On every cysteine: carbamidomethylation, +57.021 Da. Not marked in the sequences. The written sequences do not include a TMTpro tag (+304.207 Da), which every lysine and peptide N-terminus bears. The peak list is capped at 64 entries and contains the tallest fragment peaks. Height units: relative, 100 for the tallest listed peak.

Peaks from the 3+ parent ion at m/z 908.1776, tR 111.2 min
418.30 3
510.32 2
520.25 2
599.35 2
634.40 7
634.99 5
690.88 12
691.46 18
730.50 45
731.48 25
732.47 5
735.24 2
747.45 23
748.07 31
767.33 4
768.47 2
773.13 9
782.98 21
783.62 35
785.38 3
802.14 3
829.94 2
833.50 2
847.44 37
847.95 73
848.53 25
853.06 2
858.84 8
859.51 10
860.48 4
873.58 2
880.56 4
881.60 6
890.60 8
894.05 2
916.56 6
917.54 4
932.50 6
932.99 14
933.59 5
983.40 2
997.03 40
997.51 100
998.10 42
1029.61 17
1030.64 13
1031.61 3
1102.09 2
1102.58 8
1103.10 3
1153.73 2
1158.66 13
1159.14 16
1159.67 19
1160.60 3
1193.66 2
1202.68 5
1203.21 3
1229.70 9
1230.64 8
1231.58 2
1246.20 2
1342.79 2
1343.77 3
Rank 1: IPDHTVTQALLAELGEPLLSSTL [secure]
PTMs: only the fixed ones
Chemical formula: C116[13C]7H205N27[15N]2O39
Explained intensity: 55%
Bond coverage: 12 of 22
Protein match: Putative YciO protein, TsaC/YrdC-like protein (KY5_0474, A0A291Q1M2)
Location: 123-145
Specificity: one end was not made by the enzyme
Peak annotations:
418.30 b1
634.40 b9^2
690.88 b10^2
730.50 y7
731.48 y7 13C
747.45 b11^2
767.33 b4
768.47 b4 13C
782.98 b12^2
847.95 b13^2
859.51 y8
860.48 y8 13C
916.56 y9
917.54 y9 13C
932.99 b15^2
997.51 b16^2
1029.61 y10
1030.64 y10 13C
1102.58 b18^2
1158.66 y11
1159.14 b19^2
1229.70 y12
1230.64 y12 13C
1342.79 y13

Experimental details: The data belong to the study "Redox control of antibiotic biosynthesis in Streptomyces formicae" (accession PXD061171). This one is from Streptomyces formicae. Proteolysis was carried out with trypsin. MS/MS on Orbitrap Eclipse, fragmentation by CID. Fragment tolerance: 0.5 m/z.